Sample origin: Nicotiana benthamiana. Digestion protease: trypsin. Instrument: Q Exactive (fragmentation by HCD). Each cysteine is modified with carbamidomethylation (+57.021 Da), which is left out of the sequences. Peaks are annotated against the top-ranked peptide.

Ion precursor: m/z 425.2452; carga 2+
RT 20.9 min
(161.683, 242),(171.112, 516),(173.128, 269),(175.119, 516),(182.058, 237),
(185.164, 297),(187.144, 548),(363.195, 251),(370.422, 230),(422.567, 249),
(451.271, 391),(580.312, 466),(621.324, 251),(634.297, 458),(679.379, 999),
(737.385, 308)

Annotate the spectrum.
175.119  y1 +R
451.271  y3 +YL
580.312  y4 +E
679.379  y5 +V
171.112  b2 +AV

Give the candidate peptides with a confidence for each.
AVVEYLR (very likely)

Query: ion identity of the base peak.
m/z 679.379 is y5: the last 5 residues (VEYLR), charge 1+.

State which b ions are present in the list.
b2.

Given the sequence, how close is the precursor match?
The theoretical value, m/z 425.2451, yields a relative error of +0.3 ppm.